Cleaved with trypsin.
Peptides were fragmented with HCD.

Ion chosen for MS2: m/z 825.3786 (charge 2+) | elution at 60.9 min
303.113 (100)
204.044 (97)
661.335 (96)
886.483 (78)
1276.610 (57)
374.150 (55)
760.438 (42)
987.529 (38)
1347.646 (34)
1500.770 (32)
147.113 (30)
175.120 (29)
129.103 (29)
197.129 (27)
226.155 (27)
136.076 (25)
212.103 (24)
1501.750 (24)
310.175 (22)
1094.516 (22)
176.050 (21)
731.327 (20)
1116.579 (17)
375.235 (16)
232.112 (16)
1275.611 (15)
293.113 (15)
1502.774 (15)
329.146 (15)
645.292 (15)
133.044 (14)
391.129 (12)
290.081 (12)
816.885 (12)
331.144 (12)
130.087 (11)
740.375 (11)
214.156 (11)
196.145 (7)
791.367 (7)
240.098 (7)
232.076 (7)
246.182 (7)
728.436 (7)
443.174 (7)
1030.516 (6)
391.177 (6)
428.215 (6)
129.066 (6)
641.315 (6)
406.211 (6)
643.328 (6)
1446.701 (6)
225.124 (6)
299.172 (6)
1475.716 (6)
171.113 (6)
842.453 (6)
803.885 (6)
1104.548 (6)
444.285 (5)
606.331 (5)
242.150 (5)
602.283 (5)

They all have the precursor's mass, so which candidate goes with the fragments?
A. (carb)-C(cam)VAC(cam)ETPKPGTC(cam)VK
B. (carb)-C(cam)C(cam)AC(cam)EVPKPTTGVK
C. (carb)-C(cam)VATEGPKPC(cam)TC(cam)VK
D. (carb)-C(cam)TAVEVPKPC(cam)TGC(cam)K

Final answer: A, (carb)-C(cam)VAC(cam)ETPKPGTC(cam)VK.

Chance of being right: 99%
Fragment matches: y1+ (147.113), y2+ (246.182), y3+ (406.211), y6+ (661.335), y8+ (886.483), y9+ (987.529), y10+ (1116.579), y11+ (1276.610), y12+ (1347.646), y13+ (1446.701), b1+ (204.044), b2+ (303.113), b3+ (374.150), y1-H2O+ (129.103), y1-NH3+ (130.087), y6-H2O+ (643.328), a1+ (176.050), int. VA (171.113), int. PK (226.155), int. AC(cam) (232.076), int. C(cam)E (290.081), int. VAC(cam) (331.144), int. C(cam)ET (391.129), imm. C(cam) (133.044)